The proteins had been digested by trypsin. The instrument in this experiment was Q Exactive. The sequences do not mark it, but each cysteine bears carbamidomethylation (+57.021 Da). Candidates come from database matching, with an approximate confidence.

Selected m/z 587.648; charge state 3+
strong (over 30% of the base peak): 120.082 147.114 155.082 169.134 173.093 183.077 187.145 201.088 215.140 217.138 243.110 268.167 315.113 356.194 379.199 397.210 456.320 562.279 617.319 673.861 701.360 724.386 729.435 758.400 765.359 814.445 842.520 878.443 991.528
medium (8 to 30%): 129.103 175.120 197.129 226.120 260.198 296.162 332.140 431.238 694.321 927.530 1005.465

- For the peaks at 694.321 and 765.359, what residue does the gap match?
  Here the gap is 71.038, a match for alanine (A) with its residue mass of 71.037.

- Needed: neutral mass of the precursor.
  In daltons, 1759.922, from (m/z − 1.00728) × 3.

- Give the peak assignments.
  y1 +R (175.120), y5 (694.321), y6 +A (765.359), y7 +L (878.443), y8 +L (991.528), y10^2 +NQ (617.319), y11^2 +I (673.861), y12^2 +T (724.386), b2 +EA (201.088), y6-CH4SO (701.360), y7-CH4SO (814.445), y8-CH4SO (927.530), b2-H2O (183.077), b3-H2O (296.162), b4-H2O (397.210), a2 (173.093), int. INQ (356.194)

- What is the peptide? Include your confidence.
  EAITINQLLADEKM(ox)R - almost certain

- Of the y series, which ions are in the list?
  y1, y5, y6, y7, y8, y10, y11 and y12.

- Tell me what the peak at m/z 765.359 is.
  Identity of m/z 765.359: y6 - the last 6 residues (ADEKMR), charge 1+.